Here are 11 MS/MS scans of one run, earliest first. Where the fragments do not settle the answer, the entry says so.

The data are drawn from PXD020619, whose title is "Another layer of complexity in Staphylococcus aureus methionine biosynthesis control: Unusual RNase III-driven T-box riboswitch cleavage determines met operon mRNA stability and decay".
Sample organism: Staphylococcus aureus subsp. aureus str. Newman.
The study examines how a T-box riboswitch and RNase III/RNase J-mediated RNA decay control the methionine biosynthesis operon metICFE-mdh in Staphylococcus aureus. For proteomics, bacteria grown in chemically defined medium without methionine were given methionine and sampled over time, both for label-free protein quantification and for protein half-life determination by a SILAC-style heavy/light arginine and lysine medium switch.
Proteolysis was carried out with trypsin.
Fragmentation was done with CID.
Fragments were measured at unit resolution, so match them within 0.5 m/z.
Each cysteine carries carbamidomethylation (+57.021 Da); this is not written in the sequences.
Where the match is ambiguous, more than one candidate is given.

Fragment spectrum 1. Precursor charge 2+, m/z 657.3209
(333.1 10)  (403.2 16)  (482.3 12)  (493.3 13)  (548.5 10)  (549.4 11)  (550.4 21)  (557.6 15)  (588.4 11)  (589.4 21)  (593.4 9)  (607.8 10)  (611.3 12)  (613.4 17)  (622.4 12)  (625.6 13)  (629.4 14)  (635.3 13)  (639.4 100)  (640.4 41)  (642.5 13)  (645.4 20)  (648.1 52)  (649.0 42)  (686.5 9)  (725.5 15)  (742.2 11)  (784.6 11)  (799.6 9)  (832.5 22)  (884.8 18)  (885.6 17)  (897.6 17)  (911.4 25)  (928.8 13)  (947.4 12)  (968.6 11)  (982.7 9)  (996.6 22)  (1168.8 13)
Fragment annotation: y3 403.2 | y5 589.4 | y7 832.5 | y8 947.4 | y9 2+ 557.6 | b4 482.3 | b6 725.5 | b8 911.4 | precursor-H2O 2+ 648.1
Proposed peptide: SIR[+10.0083]DNEGEAFR[+10.0083] (almost certain)

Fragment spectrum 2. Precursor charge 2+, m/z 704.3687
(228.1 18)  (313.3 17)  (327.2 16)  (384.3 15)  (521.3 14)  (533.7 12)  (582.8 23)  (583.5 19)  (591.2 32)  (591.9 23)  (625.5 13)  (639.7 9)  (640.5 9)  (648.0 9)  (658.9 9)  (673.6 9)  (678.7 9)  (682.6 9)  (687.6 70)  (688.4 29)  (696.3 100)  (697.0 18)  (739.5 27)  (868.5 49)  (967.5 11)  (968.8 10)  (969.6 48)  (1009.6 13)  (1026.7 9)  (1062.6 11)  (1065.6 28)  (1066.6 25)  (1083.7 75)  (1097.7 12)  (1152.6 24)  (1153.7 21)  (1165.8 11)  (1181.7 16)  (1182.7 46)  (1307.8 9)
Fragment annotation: none
Proposed peptide: no reliable match

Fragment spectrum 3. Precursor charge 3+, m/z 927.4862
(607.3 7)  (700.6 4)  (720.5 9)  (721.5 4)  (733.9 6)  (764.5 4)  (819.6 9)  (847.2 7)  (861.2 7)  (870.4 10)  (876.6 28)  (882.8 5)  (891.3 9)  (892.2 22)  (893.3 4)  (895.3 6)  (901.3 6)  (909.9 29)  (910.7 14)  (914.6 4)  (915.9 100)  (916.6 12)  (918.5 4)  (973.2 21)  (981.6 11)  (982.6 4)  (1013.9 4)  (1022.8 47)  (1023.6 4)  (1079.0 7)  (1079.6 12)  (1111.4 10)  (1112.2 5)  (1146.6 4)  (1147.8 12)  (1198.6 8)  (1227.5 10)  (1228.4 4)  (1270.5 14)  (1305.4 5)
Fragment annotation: y8 981.6 | y15 2+ 895.3 | y17 2+ 973.2 | y18 2+ 1022.8 | y19 2+ 1079.0 | y20 2+ 1147.8 | y23 2+ 1270.5 | y16-H2O 2+ 914.6 | b6-NH3 607.3 | b9-NH3 918.5 | y8 isotope 982.6
Proposed peptide: QLGSTHIVVGR[+10.0083]PITQSDNPVESYHK[+8.0142] (highly likely)

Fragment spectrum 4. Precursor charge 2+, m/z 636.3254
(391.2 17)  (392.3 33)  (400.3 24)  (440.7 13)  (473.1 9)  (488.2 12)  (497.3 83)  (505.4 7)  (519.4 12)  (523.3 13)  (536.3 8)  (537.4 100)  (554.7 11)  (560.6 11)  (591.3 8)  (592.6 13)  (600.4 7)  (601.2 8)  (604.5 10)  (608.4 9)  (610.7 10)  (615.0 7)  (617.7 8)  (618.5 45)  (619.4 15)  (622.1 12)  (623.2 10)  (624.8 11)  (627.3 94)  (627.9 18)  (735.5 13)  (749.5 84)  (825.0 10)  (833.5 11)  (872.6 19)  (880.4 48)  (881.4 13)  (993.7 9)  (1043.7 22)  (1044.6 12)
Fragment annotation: y3 400.3 | y4 537.4 | y6 749.5 | y7 880.4 | y8 993.7 | y8 2+ 497.3 | b3 392.3 | b4 523.3 | b6 735.5 | b7 872.6 | y4-H2O 519.4 | b4-H2O 505.4 | a5 608.4 | precursor-H2O 2+ 627.3 | y7 isotope 881.4
Proposed peptide: YDLMLVHTNR[+10.0083] (almost certain)

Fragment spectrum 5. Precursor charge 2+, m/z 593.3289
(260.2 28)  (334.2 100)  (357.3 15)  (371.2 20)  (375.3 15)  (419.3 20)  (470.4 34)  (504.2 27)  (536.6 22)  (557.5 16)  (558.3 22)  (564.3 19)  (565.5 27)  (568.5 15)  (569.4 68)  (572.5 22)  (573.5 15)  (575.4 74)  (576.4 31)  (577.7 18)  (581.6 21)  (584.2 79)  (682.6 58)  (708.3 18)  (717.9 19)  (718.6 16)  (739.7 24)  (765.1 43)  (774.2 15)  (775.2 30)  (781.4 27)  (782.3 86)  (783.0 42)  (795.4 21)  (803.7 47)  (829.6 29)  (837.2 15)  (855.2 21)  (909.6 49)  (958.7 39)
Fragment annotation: y3 371.2 | y4 470.4 | y5 569.4 | y6 682.6 | y7 829.6 | y8 958.7 | b3 357.3 | b4 504.2 | precursor-H2O 2+ 584.2
Proposed peptide: INEFIVVEGR[+10.0083] (almost certain)

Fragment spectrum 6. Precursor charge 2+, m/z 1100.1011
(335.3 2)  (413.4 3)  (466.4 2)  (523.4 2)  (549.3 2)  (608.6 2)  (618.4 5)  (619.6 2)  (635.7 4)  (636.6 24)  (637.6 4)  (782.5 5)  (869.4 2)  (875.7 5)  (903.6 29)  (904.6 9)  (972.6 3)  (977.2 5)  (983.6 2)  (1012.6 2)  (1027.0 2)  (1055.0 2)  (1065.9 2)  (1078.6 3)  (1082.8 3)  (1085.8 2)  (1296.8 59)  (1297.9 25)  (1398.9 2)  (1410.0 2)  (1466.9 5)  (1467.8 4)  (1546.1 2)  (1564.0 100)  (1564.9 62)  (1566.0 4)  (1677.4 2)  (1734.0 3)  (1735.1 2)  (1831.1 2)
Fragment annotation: y8 972.6 | y9 1085.8 | y11 1296.8 | y12 1410.0 | y13 1466.9 | y14 1564.0 | y14 2+ 782.5 | y16 1734.0 | b4 466.4 | b5 523.4 | b6 636.6 | b9 903.6 | b17 1831.1 | b3-H2O 335.3 | b6-H2O 618.4 | b10-NH3 983.6 | a9 875.7 | b6 isotope 637.6 | b9 isotope 904.6 | y11 isotope 1297.9 | y13 isotope 1467.8 | y14 isotope 1564.9 | y16 isotope 1735.1
Proposed peptide: SK[+8.0142]ELGIPGIPNICESVQIAR[+10.0083] (highly likely)

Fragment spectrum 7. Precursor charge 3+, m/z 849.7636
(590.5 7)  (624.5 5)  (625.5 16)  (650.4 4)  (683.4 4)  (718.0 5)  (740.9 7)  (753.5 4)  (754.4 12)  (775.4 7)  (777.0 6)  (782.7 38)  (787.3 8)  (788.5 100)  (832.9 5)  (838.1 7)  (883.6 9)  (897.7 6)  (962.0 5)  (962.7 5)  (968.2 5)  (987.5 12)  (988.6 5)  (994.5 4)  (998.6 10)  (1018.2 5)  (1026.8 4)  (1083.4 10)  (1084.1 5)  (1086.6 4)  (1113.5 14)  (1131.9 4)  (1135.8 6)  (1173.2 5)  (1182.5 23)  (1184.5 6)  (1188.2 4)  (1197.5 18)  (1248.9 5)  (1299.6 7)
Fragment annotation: y5 625.5 | y6 754.4 | y7 883.6 | y8 998.6 | y9 1113.5 | y10 1184.5 | y11 1299.6 | y11 2+ 650.4 | y17 2+ 1026.8 | y20 2+ 1182.5 | y20 3+ 788.5 | b6 624.5 | b10 1135.8 | b11 1248.9 | b13 2+ 718.0 | b16 2+ 897.7 | b17 2+ 962.0 | b21 2+ 1197.5 | y20-H2O 3+ 782.7 | y18 2+ or b19 2+ 1083.4
Proposed peptide: IAPTIQK[+8.0142]FDILDADDEEDQNLK[+8.0142] (almost certain)

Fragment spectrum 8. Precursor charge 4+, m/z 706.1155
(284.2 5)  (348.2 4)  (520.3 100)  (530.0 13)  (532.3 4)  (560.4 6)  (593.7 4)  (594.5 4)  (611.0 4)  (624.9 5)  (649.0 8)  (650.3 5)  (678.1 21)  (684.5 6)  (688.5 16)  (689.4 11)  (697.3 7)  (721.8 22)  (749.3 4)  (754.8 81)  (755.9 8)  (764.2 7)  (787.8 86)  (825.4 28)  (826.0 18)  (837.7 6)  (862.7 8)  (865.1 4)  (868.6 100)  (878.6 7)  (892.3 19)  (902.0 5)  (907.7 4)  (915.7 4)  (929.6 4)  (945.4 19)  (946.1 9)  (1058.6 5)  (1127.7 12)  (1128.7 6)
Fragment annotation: y17 3+ 649.0 | y18 3+ 678.1 | y20 3+ 754.8 | y21 3+ 787.8 | y22 3+ 825.4 | y23 3+ 868.6 | y24 3+ 892.3 | b3 348.2 | b16-H2O 2+ 878.6 | a5 532.3
Proposed peptide: FAELVVMSNPSK[+8.0142]FEDAEDIAK[+8.0142]ESLK[+8.0142] (highly likely)

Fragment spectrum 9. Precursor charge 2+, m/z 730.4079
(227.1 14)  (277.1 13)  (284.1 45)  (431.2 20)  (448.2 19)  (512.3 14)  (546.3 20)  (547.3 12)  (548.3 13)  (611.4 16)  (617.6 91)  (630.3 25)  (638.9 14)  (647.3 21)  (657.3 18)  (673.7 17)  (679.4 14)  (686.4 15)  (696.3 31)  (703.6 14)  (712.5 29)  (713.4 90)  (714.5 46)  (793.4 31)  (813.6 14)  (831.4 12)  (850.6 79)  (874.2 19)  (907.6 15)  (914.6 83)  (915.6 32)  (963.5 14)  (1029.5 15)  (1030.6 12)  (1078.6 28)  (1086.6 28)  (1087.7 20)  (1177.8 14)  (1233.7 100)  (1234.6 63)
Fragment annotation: y4 548.3 | y5 647.3 | y8 914.6 | y9 1029.5 | y10 1086.6 | y11 1233.7 | y11 2+ 617.6 | b2 227.1 | b4 431.2 | b5 546.3 | b8 813.6 | y5-NH3 630.3 | b7-H2O 696.3 | a7 686.4 | y8 isotope 915.6 | y9 isotope 1030.6 | y10 isotope 1087.7 | y11 isotope 1234.6
Proposed peptide: IIFGDPAVVMYVK[+8.0142] (almost certain)

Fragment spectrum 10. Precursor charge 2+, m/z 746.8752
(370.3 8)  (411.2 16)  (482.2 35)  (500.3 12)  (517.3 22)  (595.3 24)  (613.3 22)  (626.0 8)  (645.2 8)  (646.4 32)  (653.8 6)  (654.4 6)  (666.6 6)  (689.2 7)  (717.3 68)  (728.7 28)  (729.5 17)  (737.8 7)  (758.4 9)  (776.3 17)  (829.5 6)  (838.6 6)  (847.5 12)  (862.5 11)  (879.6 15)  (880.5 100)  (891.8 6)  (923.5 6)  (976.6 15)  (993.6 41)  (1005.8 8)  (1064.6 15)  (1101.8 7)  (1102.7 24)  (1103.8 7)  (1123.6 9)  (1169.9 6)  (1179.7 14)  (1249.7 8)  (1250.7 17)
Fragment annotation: y3 370.3 | y4 517.3 | y5 646.4 | y6 717.3 | y7 880.5 | y8 993.6 | y9 1064.6 | y10 1179.7 | y11 1250.7 | y11 2+ 626.0 | b5 500.3 | b6 613.3 | b7 776.3 | b8 847.5 | b9 976.6 | b10 1123.6 | y7-H2O 862.5 | b4-H2O 411.2 | b5-H2O 482.2 | b6-H2O 595.3 | b7-H2O 758.4 | b8-H2O 829.5 | precursor-H2O 2+ 737.8
Proposed peptide: ELADALYAEFNTK[+8.0142] (almost certain)

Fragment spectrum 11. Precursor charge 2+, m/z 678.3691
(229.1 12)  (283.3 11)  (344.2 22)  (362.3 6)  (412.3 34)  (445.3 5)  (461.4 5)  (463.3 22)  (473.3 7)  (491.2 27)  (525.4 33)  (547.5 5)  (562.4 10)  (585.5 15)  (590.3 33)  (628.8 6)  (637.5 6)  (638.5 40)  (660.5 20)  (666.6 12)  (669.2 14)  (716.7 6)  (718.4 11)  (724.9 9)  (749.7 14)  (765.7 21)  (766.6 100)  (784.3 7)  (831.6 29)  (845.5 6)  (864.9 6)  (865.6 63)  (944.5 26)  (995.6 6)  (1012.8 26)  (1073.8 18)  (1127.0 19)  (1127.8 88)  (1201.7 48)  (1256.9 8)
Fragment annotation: y3 283.3 | y4 412.3 | y5 525.4 | y6 638.5 | y7 766.6 | y8 865.6 | y9 1012.8 | y10 1127.8 | y11 1256.9 | b2 229.1 | b3 344.2 | b4 491.2 | b5 590.3 | b6 718.4 | b7 831.6 | b8 944.5 | b11 1201.7 | y9-NH3 995.6 | b4-H2O 473.3 | a4 463.3 | a5 562.4 | precursor-H2O 2+ 669.2
Proposed peptide: VEDFVQLLEGAK[+8.0142] (almost certain)